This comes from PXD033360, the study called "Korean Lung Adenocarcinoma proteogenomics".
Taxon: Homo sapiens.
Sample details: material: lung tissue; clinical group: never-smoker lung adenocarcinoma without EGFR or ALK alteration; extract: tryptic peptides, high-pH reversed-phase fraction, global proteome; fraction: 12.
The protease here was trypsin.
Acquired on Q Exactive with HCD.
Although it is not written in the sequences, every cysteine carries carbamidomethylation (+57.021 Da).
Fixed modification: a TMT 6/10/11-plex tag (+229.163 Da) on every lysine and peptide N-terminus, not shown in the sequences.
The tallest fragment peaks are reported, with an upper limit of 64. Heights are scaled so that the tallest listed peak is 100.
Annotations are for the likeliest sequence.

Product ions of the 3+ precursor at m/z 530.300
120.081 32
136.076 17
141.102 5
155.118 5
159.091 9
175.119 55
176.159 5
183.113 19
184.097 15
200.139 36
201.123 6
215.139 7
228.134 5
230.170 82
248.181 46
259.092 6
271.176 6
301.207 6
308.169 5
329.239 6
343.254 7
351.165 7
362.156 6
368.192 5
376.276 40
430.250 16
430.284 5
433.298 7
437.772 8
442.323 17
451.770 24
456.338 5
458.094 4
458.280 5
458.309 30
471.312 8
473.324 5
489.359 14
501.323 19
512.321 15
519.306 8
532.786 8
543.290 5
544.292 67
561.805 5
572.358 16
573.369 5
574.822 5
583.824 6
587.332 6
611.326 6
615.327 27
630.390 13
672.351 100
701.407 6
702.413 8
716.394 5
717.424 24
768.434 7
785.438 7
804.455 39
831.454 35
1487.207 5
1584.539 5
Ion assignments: 175.119 y1; 458.309 y4; 630.390 y6; 717.424 y7; 804.455 y8; 301.207 b1; 430.250 b2; 544.292 b3; 615.327 b4; 672.351 b5; 785.438 b6; 271.176 y2-NH3; 512.321 y5-NH3; 587.332 a4; 230.170 tag ion
Call: AENAGLSSTAGLLR
Certainty: firm
Calculated monoisotopic mass: 1587.8783 Da
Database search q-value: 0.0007
From protein: Transcription factor JunB (JUNB, P17275)
Location: 305-318
Protein's organism: Homo sapiens
Residues whose order the peaks leave open: T9-A10, G11-L13